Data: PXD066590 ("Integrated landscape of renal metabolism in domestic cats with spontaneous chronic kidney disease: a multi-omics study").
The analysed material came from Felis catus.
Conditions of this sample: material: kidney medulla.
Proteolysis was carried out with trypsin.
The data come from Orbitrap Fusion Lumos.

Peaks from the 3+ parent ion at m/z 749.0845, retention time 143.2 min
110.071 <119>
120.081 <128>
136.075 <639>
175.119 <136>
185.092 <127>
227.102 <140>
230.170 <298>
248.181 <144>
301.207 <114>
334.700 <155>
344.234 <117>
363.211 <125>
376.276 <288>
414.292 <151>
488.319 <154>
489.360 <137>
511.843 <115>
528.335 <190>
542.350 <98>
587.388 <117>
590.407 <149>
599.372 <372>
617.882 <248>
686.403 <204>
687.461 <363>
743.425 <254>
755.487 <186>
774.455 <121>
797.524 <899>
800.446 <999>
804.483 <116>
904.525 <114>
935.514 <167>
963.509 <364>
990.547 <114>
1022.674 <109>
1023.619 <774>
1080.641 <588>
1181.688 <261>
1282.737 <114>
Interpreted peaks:
* 175.12 = y1 +R
* 488.32 = y4 +SLL
* 587.39 = y5 +V
* 797.52 = y7 +PL
* 1023.62 = y9 +PE
* 1080.64 = y10 +G
* 1181.69 = y11 +T
* 1282.74 = y12 +T
* 301.21 = b1 +(+229.16)-A
* 414.29 = b2 +L
* 528.34 = b4 +GG
* 599.37 = b5 +A
* 686.40 = b6 +S
* 743.43 = b7 +G
* 800.45 = b8 +G
* 963.51 = b9 +Y
* 935.51 = a9
* 227.10 = int(PE)
* 136.08 = Imm-Y
* 230.17 = tag ion
Sequence: (+229.16)-ALGGASGGYTTGPEPLVSLLR [confident, 99%]
PTMs: a TMT 6/10/11-plex tag on the N-terminus | Explained intensity: 69% | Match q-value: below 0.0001 | Protein match: Aminotransferase class I/classII large domain-containing protein (GCAT, A0ABI8A3Y7) | Residues: 266-286